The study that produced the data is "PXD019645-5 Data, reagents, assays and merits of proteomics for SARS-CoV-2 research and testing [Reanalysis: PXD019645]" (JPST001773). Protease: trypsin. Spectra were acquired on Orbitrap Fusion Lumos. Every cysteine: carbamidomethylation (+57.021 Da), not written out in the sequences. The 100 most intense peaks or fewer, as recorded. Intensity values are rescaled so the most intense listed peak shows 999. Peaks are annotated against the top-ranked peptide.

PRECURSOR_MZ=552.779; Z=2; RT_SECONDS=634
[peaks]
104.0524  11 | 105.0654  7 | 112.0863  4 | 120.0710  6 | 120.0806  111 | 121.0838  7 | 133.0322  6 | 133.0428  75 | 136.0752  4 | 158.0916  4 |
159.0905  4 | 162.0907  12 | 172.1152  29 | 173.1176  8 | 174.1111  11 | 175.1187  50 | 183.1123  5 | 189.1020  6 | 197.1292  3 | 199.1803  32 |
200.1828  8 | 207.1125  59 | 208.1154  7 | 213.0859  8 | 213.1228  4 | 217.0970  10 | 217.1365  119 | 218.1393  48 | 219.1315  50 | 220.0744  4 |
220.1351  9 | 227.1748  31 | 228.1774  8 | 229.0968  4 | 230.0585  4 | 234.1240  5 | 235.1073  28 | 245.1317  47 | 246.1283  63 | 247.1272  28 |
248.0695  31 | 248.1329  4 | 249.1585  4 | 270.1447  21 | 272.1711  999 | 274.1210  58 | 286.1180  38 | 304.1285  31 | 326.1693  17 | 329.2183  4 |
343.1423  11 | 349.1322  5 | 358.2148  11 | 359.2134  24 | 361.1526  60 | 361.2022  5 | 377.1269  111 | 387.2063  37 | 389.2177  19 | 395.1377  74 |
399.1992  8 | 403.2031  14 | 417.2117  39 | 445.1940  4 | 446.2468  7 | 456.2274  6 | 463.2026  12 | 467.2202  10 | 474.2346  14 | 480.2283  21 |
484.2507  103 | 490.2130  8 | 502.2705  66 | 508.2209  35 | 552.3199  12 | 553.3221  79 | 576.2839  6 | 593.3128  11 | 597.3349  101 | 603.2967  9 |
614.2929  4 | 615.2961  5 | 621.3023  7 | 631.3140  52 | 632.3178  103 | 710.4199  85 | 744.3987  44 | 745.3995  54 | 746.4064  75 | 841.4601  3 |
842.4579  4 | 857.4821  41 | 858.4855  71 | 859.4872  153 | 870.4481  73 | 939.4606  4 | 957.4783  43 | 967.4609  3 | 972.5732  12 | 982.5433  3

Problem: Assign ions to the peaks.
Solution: 112.0863 -> immonium R-NH3, 120.0806 -> immonium F, 121.0838 -> immonium F isotope, 133.0428 -> immonium C(cam), 158.0916 -> y1-NH3, 175.1187 -> y1, 199.1803 -> internal LL-CO, 200.1828 -> internal LL-CO isotope, 207.1125 -> a2, 208.1154 -> a2 isotope, 213.0859 -> internal PD, 217.0970 -> b2-H2O, 220.0744 -> internal SC-CO, 227.1748 -> internal LL, 228.1774 -> internal LL isotope, 230.0585 -> internal SC-H2O, 235.1073 -> b2, 246.1283 -> internal CL-CO, 248.0695 -> internal SC, 272.1711 -> y2, 274.1210 -> internal CL, 326.1693 -> internal LPD, 343.1423 -> internal SCL-H2O, 361.1526 -> internal SCL, 377.1269 -> b3-H2O, 387.2063 -> internal CLL, 395.1377 -> b3, 467.2202 -> y4-NH3, 474.2346 -> internal SCLL, 480.2283 -> a4, 484.2507 -> y4, 490.2130 -> b4-H2O, 508.2209 -> b4, 593.3128 -> a5, 597.3349 -> y5, 603.2967 -> b5-H2O, 621.3023 -> b5, 710.4199 -> y6, 870.4481 -> y7, 957.4783 -> y8

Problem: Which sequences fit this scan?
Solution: FSCLLPDPR [0.85]; or FSCILPDPR [0.10]
Leucine and isoleucine cannot be told apart here.

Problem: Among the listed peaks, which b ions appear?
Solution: b2, b3, b4 and b5.

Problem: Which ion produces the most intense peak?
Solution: m/z 272.1711 = y2; the last 2 residues (PR), charge 1+.